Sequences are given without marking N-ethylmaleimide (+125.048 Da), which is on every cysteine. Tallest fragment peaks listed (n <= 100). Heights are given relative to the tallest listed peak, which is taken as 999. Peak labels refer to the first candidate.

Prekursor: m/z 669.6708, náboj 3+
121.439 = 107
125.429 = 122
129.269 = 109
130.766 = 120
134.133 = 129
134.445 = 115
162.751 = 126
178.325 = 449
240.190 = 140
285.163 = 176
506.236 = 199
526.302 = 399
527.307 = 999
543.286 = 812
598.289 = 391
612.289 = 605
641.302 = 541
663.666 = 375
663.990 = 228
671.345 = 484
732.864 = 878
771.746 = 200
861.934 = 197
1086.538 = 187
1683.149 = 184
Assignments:
b3	285.163
y5	543.286
b13^2	612.289
precursor-18^3	663.666
precursor-17^3	663.990
y6	671.345
b15^2	732.864
y17^2	861.934
b12	1086.538
Assignment: AGRPPASSSSSTHLQPPSSR
Chance of being right: 90%
Other candidates: none found
Theoretical neutral mass: 2005.9930 Da
Mass error: -1.2 ppm
Share of listed intensity explained: 48%
Cleavages seen: 5 of 19
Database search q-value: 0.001
Measured neutral mass: 2005.991 Da

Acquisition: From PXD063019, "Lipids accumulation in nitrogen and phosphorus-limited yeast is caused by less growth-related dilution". Species in the dataset: Yarrowia lipolytica and Rhodotorula toruloides. Sample conditions: strain: IFO0880; material: cells; method: label-free data-dependent acquisition, Orbitrap Fusion Lumos. The enzyme used for digestion was trypsin. Peptide fragmentation: HCD.